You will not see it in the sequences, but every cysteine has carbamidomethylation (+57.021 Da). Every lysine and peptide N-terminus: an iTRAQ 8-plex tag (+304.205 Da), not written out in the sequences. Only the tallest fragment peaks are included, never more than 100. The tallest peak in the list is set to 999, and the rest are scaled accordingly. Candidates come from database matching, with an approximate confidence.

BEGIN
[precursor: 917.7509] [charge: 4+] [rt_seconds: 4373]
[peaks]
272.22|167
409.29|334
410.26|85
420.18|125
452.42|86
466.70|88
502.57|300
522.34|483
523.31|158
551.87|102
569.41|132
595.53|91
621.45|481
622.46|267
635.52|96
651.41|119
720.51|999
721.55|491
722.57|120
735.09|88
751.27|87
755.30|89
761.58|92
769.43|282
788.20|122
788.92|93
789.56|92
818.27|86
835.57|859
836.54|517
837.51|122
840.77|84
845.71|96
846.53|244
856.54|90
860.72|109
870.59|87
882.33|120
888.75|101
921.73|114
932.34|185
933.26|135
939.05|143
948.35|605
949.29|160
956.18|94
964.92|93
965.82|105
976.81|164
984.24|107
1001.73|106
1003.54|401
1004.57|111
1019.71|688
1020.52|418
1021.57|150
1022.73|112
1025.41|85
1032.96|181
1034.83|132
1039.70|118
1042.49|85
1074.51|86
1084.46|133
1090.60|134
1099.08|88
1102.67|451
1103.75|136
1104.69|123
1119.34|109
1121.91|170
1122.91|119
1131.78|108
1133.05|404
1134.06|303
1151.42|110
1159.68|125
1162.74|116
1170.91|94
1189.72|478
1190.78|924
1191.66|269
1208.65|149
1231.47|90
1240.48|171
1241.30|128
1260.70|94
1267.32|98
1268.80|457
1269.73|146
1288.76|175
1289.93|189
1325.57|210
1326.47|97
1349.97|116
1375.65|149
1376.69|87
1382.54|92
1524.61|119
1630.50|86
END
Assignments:
| m/z | ion |
|---|---|
| 272.22 | y2 |
| 409.29 | y3 |
| 522.34 | y4 |
| 621.45 | y5 |
| 720.51 | y6 |
| 835.57 | y7 |
| 1019.71 | y9 |
| 1189.72 | y11 |
| 1288.76 | y12 |
| 769.43 | b4 |
| 1003.54 | b6 |
| 1102.67 | b7 |
| 1260.70 | b9 |
| 1375.65 | b10 |
| 948.35 | b12++ |
| 976.81 | b13++ |
| 1090.60 | b15++ |
| 1190.78 | b17++ |
| 1268.80 | b19++ |
| 1325.57 | b20++ |
| 1524.61 | b24++ |
| 1630.50 | b26++ |
| 1133.05 | b27+++ |
| 595.53 | y11++ or b8++ |
| 1240.48 | y21++ or b18++ |
| 410.26 | y3 13C |
| 523.31 | y4 13C |
| 721.55 | y6 13C |
| 836.54 | y7 13C |
| 1004.57 | b6 13C |
| 1020.52 | y9 13C |
| 1376.69 | b10 13C |
Plausible peptides:
1) DTTM[+15.9949]YAVSADSKGLDTVVGLLADVVLHPR (prob. 0.99)
Modified residues: oxidation on M4 | Formula: C147[13C]14H267N41[15N]2O51S | Calculated monoisotopic mass: 3666.9752 Da | Mass error: -0.2 ppm | Cleavages seen: 18 of 28 | Measured neutral mass: 3666.974 Da | Residues whose order the peaks leave open: D1-M4, Y5-A6, S8-A9, S11-K12, L14-D15, T16-V17, L21-A22, P28-R29

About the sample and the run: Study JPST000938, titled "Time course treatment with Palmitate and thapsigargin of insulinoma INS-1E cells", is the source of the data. The sample was sourced from Rattus rattus. The sample: material: INS-1E insulinoma cells; strain: INS-1E. Digestion protease: trypsin. Fragment spectra were generated by CID and measured on LTQ Orbitrap Velos. Fragment m/z values are accurate only to about 0.5.